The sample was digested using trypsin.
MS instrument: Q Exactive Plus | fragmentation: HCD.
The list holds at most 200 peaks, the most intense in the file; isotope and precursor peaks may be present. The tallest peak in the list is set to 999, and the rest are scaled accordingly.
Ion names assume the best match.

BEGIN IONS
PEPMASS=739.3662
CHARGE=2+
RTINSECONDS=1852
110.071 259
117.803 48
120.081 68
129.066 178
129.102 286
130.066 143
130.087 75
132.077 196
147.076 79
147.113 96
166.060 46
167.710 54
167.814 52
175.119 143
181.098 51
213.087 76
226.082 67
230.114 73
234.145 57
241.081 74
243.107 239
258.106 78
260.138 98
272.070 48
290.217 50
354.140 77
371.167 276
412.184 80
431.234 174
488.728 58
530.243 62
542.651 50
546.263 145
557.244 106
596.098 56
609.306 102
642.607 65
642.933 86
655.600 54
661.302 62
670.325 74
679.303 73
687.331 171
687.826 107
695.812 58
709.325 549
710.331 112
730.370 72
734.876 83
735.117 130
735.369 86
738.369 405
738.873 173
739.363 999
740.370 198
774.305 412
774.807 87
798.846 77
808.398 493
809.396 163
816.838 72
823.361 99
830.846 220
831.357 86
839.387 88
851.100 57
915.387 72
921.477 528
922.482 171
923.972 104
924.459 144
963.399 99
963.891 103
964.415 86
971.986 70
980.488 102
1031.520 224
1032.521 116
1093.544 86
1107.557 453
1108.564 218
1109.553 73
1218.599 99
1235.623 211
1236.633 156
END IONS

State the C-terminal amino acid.
Arginine, R.

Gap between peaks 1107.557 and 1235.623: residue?
The residue mass of glutamine (Q) is 128.059, which matches the gap of 128.066.

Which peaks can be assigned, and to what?
175.119: y1 | 226.082: b2-NH3 | 243.107: b2 | 354.140: b3-NH3 | 371.167: b3 | 431.234: y3 | 546.263: y4 | 557.244: b4 | 609.306: y9-H2O++ | 670.325: b5 | 709.325: y5 | 710.331: y5 isotope | 739.363: precursor++ | 808.398: y6 | 809.396: y6 isotope | 921.477: y7 | 922.482: y7 isotope | 1107.557: y8 | 1108.564: y8 isotope | 1218.599: y9-NH3 | 1235.623: y9 | 1236.633: y9 isotope

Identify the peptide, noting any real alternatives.
NQQWLVYDQQR
Confidence: 99%
Runners-up: none in contention

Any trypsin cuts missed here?
No missed cleavages.